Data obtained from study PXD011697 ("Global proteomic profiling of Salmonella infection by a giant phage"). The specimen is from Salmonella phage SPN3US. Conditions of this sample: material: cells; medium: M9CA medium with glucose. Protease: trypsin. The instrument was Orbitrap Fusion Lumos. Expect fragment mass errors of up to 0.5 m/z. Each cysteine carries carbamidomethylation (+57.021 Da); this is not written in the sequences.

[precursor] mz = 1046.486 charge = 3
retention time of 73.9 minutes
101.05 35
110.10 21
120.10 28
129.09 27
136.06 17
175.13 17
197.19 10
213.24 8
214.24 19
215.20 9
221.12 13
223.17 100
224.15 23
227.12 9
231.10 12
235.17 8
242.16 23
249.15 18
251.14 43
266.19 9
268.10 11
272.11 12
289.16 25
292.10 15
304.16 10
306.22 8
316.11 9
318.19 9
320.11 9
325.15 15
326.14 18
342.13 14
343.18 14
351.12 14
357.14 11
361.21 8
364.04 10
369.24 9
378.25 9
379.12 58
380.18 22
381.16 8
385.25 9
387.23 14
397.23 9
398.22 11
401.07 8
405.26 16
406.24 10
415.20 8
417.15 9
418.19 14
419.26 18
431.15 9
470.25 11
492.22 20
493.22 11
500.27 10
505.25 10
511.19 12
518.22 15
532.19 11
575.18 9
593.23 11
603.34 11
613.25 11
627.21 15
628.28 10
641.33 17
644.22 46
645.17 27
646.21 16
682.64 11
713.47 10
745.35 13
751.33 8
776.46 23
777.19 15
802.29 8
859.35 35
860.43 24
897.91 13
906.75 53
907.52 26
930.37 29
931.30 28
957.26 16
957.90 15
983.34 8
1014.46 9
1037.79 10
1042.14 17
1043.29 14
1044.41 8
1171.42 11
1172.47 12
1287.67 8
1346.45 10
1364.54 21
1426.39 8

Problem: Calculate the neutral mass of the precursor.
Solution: 3136.436 Da, found by subtracting 1.00728 from the m/z and multiplying the difference by 3.

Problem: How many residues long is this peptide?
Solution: Its length is 28 residues.

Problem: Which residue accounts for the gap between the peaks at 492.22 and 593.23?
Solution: The gap is 101.01, which matches threonine (T), residue mass 101.05.

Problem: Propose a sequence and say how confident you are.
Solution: SYQLTAEDFGLTPYHQDQLAGGTPEENR, 0.99

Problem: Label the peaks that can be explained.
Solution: 223.17 (a2+) | 379.12 (b3+) | 906.75 (y16++) | 644.22 (y5+) | 251.14 (b2+) | 859.35 (y8+) | 930.37 (y9+) | 120.10 (imm. F) | 289.16 (y2+) | 860.43 (y8+ isotope) | 776.46 (y14++) | 110.10 (imm. H) | 492.22 (b4+) | 175.13 (y1+) | 136.06 (imm. Y) | 1042.14 (y19++) | 627.21 (y5-NH3+) | 418.19 (y3+) | 351.12 (a3+) | 745.35 (y6+) | 272.11 (y2-NH3+) | 593.23 (b5+) | 1171.42 (y11+) | 802.29 (y7+)